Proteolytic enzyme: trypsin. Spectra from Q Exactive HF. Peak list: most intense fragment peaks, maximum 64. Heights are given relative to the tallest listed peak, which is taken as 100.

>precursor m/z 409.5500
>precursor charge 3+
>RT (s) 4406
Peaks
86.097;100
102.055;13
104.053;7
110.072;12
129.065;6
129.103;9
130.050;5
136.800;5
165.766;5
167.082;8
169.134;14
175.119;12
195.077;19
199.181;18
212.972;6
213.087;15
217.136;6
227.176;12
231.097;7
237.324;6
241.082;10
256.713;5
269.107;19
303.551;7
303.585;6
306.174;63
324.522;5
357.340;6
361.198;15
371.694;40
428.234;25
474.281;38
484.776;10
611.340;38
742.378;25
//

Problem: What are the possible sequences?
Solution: EELLMHLWR [confident, 99%]

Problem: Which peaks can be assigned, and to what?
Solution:
86.10 immonium L/I
102.06 a1
104.05 immonium M
110.07 immonium H
175.12 y1
199.18 internal-LL-CO
227.18 internal-LL
231.10 a2
241.08 b2-H2O
269.11 internal-MH
306.17 y4 2+
361.20 y2
371.69 y5 2+
428.23 y6 2+
474.28 y3
484.78 y7 2+
611.34 y4
742.38 y5

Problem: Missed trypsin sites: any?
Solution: Zero missed sites.